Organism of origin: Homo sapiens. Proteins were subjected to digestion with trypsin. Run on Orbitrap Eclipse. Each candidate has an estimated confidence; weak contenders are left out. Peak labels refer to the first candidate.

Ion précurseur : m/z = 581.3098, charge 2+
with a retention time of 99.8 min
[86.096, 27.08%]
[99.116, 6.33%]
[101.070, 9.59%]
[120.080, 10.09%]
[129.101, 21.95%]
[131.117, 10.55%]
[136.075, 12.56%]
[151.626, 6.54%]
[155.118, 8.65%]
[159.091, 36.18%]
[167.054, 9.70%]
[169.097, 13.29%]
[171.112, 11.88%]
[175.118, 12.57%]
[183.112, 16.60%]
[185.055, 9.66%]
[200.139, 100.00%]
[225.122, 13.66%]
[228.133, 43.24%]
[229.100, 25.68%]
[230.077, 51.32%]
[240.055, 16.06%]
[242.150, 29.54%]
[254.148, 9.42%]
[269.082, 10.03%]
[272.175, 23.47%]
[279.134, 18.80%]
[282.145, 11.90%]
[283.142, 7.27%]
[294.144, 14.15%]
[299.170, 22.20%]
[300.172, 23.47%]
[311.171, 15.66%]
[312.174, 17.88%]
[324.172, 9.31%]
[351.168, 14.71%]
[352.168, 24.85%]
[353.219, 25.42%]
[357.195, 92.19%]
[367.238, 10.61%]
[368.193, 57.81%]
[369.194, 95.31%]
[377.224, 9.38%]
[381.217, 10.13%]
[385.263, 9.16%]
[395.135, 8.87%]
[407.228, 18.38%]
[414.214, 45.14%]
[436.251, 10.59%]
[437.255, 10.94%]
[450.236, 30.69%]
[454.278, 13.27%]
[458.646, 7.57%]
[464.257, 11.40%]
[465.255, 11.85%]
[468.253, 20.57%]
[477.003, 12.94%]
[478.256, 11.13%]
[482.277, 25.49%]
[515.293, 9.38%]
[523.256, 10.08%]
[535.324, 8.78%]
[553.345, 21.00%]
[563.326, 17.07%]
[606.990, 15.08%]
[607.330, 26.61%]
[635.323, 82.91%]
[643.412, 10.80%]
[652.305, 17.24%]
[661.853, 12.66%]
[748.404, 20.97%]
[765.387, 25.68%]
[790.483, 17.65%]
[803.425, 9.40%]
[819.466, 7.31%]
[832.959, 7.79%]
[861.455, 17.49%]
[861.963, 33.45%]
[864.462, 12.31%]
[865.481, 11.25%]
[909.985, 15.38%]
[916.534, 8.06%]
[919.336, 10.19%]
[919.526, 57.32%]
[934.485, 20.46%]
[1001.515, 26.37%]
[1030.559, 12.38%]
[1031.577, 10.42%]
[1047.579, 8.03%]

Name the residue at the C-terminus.
Tyrosine, written Y.

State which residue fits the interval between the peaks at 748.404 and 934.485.
The observed gap, 186.081, agrees with the residue mass of tryptophan (W), 186.079.

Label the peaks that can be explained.
y2+ +PY = 279.134, y3+ +K = 407.228, y5+ +PM = 635.323, y6+ +I = 748.404, y7+ +W = 934.485, y8+ +I = 1047.579, b2+ +NI = 228.133, b3+ +W = 414.214, b5-NH3+ = 607.330, b7-H2O+ = 865.481, a2+ = 200.139, internal PMK = 357.195, imm(L/I) = 86.096, imm(Y) = 136.075, imm(W) = 159.091

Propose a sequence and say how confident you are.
{"NIWIPMKPY": "very strong"}

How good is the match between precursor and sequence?
m/z (calc) = 581.3099; error = -0.2 ppm.

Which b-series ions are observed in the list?
b2 and b3.

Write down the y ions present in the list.
y2, y3, y5, y6, y7 and y8.